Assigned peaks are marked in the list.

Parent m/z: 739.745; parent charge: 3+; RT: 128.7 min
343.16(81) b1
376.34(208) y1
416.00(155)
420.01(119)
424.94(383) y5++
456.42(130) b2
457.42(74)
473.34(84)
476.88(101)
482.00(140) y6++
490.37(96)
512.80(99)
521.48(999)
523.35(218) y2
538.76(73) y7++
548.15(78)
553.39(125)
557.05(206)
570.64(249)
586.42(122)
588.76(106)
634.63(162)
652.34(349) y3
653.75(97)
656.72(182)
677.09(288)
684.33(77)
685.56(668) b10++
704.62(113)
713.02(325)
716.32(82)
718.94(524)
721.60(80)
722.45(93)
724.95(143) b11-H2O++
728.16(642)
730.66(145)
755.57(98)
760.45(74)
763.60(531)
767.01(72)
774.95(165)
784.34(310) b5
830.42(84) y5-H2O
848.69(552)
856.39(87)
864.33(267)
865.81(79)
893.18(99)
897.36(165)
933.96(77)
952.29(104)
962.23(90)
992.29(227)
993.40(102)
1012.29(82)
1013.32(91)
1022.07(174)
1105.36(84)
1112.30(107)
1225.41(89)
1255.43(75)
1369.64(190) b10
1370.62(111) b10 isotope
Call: [TMT6plex]-IITVQLDENNPVEM[Oxidation]K[TMT6plex] [0.99]
Formula: C91[13C]8H167N21[15N]2O31S
Theoretical neutral mass: 2216.2128 Da
Share of listed intensity explained: 26%
Measured neutral mass: 2216.213 Da
Stretches of unproven order: T3-Q5, L6-E8, P11-V12

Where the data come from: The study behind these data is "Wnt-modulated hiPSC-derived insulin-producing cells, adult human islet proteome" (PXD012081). Organism(s): Homo sapiens. The sample: run type: fraction series; material: hiPSC-derived pancreatic endocrine cells and adult pancreatic islets (mixed in TMT pool); extract: basic pH reversed-phase peptide fraction. The peptides come from proteins digested with trypsin. The mass spectrometer used was Orbitrap Fusion, with CID as the fragmentation method. MS2 resolution: low (0.5 m/z tolerance).